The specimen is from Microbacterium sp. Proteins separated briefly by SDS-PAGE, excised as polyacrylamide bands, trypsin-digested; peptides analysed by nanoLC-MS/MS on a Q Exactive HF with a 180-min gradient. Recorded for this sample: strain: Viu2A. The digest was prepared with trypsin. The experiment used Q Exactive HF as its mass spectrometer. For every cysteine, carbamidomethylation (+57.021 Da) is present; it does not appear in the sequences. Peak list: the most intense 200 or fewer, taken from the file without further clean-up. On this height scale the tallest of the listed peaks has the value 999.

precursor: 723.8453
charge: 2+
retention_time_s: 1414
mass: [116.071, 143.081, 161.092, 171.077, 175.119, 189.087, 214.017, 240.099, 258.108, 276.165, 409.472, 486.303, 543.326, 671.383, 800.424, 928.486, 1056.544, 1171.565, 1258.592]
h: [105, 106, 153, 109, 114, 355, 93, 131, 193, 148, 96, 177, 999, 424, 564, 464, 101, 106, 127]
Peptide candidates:
1. STSDQQEQGPLTR [high]
Modifications: none | Elemental formula: C57H95N19O25 | Theoretical neutral mass: 1445.6746 Da | Error: +1.0 ppm | Intensity explained: 88% | Backbone bonds with an ion: 10 of 12 | Measured neutral mass: 1445.676 Da
Assignments: 161.092 a2; 171.077 b2-H2O; 175.119 y1; 189.087 b2; 258.108 b3-H2O; 276.165 y2; 486.303 y4; 543.326 y5; 671.383 y6; 800.424 y7; 928.486 y8; 1056.544 y9; 1171.565 y10; 1258.592 y11